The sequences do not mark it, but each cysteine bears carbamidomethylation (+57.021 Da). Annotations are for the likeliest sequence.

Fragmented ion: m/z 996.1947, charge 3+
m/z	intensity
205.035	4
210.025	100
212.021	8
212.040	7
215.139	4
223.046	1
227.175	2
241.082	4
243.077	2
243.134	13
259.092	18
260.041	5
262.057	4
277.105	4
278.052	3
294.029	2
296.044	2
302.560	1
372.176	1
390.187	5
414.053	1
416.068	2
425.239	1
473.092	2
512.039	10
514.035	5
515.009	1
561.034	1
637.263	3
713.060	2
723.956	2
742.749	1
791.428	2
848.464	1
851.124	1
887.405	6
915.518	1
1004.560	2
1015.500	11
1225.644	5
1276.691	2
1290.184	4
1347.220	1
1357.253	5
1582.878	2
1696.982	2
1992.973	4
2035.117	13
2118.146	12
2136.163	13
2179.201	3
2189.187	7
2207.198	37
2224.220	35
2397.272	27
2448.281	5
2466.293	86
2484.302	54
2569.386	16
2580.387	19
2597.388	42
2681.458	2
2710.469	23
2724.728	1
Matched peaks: 277.11 = y2 +EE | 390.19 = y3 +L | 637.26 = b5 | 887.41 = b7 +LH | 1015.50 = b8 +K | 1225.64 = b10 +PL | 791.43 = b13^2+ +SLR | 2035.12 = b18 | 2136.16 = b19 +T | 2207.20 = b20 +A | 2397.27 = b21 +W[+3.9949] | 2484.30 = b22 +S | 2597.39 = b23 +I | 2710.47 = b24 +L | 259.09 = y2-H2O | 372.18 = y3-H2O | 2118.15 = b19-H2O | 2189.19 = b20-H2O | 2466.29 = b22-H2O | 1290.18 = b23-H2O^2+ | 1347.22 = b24-NH3^2+ | 2179.20 = a20 | 2569.39 = a23 | 215.14 = internal-LT | 227.18 = internal-IL | 243.13 = internal-LE
Best hit: MYDNILHKPLSLRPGVSLTAW[+3.9949]SILEE
How sure: tentative, 40%

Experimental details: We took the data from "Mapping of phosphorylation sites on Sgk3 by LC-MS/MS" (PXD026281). The sample was prepared from Homo sapiens. Sample conditions: strain: Sf9 insect cells (expression host); material: purified recombinant Sgk3 protein; extract: GluC digest. Digestion was done with Glu-C. Spectra were acquired on Q Exactive. Fragment m/z values are singly charged equivalents where a charge could be assigned, and as recorded otherwise.